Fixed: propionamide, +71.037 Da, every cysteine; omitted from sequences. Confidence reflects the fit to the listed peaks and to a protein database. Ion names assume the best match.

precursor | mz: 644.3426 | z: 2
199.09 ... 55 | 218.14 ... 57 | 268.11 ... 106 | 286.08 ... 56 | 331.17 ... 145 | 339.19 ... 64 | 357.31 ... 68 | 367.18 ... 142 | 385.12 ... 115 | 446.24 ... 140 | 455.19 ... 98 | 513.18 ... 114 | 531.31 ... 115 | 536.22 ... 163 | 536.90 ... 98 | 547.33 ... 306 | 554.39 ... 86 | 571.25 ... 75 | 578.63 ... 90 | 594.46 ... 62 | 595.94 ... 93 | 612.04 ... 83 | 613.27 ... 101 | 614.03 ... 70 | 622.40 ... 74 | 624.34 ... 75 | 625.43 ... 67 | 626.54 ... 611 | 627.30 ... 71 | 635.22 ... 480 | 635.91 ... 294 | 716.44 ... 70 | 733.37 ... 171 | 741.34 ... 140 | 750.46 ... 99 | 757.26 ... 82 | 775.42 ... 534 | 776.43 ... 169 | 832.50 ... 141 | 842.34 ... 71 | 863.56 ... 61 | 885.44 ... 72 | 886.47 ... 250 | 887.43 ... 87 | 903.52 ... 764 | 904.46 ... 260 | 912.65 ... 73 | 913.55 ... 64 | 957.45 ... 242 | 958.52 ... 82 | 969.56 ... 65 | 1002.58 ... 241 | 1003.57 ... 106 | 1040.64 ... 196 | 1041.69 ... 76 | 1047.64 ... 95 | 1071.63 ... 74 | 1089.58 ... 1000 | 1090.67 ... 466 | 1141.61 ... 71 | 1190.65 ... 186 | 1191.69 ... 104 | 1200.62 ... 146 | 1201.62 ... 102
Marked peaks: 218.14 (y2+), 331.17 (y3+), 446.24 (y4+), 547.33 (y5+), 775.42 (y7+), 903.52 (y8+), 1002.58 (y9+), 1089.58 (y10+), 1190.65 (y11+), 595.94 (y11++), 199.09 (b2+), 286.08 (b3+), 385.12 (b4+), 513.18 (b5+), 741.34 (b7+), 842.34 (b8+), 957.45 (b9+), 1141.61 (b11+), 885.44 (y8-H2O+), 886.47 (y8-NH3+), 1071.63 (y10-H2O+), 268.11 (b3-H2O+), 367.18 (b4-H2O+), 624.34 (b6-H2O+), 357.31 (a4+), 635.22 (parent-H2O++), 776.43 (y7+ iso1), 887.43 (y8-NH3+ iso1), 904.46 (y8+ iso1), 958.52 (b9+ iso1), 1003.57 (y9+ iso1), 1090.67 (y10+ iso1), 1191.69 (y11+ iso1)
Shortlist:
- PTSVQEVTDLAK | 99%
Modified residues: none
Molecular formula: C55H94N14O21
Error: -0.9 ppm
Bond coverage: 10 of 11
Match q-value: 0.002

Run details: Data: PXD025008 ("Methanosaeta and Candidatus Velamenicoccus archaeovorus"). Sample details: run type: fraction series; organism: Methanosaeta and Candidatus Velamenicoccus archaeovorus (enrichment culture); material: cells; medium: methanogenic medium with limonene as carbon source; extract: 10 000 S pellet (10kS cells); fraction: gel slice 10. Proteins were proteolysed with trypsin. The measurements used LTQ Orbitrap Velos as the mass spectrometer and CID for fragmentation. Fragment masses are of low resolution, good to about 0.5 m/z.